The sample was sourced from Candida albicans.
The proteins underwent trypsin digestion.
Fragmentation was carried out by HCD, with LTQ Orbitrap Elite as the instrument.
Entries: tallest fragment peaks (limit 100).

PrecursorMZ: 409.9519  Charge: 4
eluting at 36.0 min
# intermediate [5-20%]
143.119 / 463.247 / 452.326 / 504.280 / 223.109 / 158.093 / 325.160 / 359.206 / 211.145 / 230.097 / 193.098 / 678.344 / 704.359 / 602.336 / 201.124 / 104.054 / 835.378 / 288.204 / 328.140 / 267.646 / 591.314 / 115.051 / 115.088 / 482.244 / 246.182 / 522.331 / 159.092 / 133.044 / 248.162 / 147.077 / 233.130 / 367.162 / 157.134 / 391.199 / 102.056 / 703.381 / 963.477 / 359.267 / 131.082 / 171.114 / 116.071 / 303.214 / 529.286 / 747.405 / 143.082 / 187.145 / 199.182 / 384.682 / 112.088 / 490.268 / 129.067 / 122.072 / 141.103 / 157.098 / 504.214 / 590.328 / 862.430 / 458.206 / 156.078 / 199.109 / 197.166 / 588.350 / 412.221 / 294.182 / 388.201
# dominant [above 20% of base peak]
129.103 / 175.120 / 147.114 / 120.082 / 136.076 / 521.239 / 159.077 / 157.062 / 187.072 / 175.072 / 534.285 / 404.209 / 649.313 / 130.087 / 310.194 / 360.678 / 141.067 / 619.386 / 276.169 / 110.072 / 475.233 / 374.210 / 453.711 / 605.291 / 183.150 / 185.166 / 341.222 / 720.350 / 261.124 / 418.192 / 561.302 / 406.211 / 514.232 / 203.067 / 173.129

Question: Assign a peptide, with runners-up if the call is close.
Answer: {"KYNDPLADADAC[+57.0215]KR": "99%"}

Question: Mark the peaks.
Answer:
  112.088 imm R-17
  133.044 imm C(cam)
  136.076 imm Y
  158.093 y_1-17
  175.120 y_1
  261.124 b_4^2
  267.646 y_4^2
  303.214 y_2
  325.160 y_5^2
  360.678 y_6^2
  388.201 b_3-18
  406.211 b_3
  418.192 y_7^2
  453.711 y_8^2
  463.247 y_3
  504.214 b_4-17
  521.239 b_4
  534.285 y_4
  649.313 y_5
  720.350 y_6
  835.378 y_7

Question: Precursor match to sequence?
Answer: m/z calculated: 409.9492. Resulting error: +6.7 ppm.

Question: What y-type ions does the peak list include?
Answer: y1, y2, y3, y4, y5, y6, y7 and y8.

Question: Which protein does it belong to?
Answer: pH-responsive protein 1 (PHR1, P43076), residues 71 to 84.

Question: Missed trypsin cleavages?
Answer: 2, C-terminal to K1 and K13.